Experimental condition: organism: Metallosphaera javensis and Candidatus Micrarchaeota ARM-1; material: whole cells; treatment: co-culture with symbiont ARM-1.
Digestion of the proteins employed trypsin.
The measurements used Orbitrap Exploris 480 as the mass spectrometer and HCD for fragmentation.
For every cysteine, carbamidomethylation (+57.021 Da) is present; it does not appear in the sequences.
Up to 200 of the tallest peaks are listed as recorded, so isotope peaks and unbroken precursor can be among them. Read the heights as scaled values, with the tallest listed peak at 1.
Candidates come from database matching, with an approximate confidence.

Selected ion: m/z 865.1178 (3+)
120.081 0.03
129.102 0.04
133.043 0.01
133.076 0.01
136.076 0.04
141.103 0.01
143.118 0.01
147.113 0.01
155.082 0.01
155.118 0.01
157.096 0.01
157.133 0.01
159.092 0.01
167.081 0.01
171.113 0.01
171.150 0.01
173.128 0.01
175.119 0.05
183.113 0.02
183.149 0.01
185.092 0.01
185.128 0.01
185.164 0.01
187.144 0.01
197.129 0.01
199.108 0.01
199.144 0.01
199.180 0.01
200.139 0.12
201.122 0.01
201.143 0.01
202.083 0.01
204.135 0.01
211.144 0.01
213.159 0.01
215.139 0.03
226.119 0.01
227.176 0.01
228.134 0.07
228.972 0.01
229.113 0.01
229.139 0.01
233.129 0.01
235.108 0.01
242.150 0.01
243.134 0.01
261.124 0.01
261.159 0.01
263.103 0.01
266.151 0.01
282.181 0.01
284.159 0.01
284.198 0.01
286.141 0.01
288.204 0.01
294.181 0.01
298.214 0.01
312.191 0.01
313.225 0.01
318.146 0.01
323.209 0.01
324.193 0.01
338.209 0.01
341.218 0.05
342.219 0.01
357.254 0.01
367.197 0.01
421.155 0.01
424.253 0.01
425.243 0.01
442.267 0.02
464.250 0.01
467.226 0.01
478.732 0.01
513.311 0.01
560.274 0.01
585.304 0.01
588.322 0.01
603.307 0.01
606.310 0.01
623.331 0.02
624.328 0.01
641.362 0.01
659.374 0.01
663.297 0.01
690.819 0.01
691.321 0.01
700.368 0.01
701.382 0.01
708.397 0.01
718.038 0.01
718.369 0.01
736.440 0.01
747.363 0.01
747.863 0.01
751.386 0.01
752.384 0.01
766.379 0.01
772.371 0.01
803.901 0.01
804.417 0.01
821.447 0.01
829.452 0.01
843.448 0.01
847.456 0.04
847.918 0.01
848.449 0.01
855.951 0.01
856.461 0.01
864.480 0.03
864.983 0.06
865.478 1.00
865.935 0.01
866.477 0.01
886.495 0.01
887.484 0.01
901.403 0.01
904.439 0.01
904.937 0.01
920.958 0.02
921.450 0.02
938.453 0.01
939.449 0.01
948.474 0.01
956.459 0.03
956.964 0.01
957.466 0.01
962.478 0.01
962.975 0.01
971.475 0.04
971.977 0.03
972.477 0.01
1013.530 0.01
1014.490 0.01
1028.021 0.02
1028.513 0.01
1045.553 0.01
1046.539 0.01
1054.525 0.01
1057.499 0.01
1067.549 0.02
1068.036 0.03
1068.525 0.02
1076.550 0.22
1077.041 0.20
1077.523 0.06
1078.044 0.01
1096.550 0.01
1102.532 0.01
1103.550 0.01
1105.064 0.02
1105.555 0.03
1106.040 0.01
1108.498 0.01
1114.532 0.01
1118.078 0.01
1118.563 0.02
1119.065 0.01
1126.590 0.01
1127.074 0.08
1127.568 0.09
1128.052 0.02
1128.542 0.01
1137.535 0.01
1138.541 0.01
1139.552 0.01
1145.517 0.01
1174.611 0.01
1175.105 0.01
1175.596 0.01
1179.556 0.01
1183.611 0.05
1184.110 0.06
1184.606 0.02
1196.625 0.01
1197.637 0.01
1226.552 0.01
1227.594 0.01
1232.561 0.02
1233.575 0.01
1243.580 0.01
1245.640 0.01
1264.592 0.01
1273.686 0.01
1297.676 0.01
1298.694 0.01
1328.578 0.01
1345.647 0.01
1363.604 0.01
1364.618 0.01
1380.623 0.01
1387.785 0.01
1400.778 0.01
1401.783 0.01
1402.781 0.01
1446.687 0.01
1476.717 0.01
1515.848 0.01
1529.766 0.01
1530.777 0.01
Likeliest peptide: NLLTPLTFSLIHATDFADRYER
Match confidence: 99%
Modifications: none; Precursor mass error: -0.8 ppm; Intensity explained: 39%; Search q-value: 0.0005; Observed mass: 2592.332 Da; Order not shown by the fragments: N1-L2, F8-S9, A13-D15, F16-D18, Y20-E21
Marked peaks: 120.081 immonium F, 136.076 immonium Y, 171.113 TP-CO internal, 173.128 SL-CO internal, 175.119 y1+, 183.113 SL-H2O internal, 183.149 PL-CO internal, 187.144 LT-CO internal, 197.129 LT-H2O internal, 199.108 TP internal, 199.180 LL-CO internal, 200.139 a2+, 201.122 SL internal, 201.143 a2+ isotope, 211.144 PL internal, 215.139 LT internal, 227.176 LL internal, 228.134 b2+, 229.139 b2+ isotope, 235.108 FS internal, 263.103 DF internal, 294.181 LTP-H2O internal, 312.191 LTP internal, 313.225 a3+, 323.209 b3-H2O+, 324.193 b3-NH3+, 341.218 b3+, 342.219 b3+ isotope, 424.253 b4-H2O+, 425.243 b4-NH3+, 442.267 b4+, 467.226 y3+, 478.732 y7++, 623.331 y4+, 659.374 PLTFSL internal, 690.819 y11++, 691.321 y11++ isotope, 747.363 y12++, 747.863 y12++ isotope, 803.901 y13++, 920.958 y15++, 938.453 y7-H2O+, 939.449 y7-H2O+ isotope, 956.459 y7+, 957.466 y7+ isotope, 962.478 y16-H2O++, 962.975 y16-H2O++ isotope, 971.475 y16++, 971.977 y16++ isotope, 972.477 y16++ 2nd isotope, 1028.021 y17++, 1067.549 y18-H2O++, 1068.036 y18-NH3++, 1076.550 y18++, 1118.078 y19-H2O++, 1118.563 y19-NH3++, 1119.065 y19-NH3++ isotope, 1127.074 y19++, 1127.568 y19++ isotope, 1174.611 y20-H2O++, 1175.105 y20-H2O++ isotope, 1175.596 y20-H2O++ 2nd isotope, 1183.611 y20++, 1184.110 y20++ isotope, 1184.606 y20++ 2nd isotope, 1226.552 y10-NH3+, 1243.580 y10+, 1363.604 y11-NH3+, 1364.618 y11-NH3+ isotope, 1380.623 y11+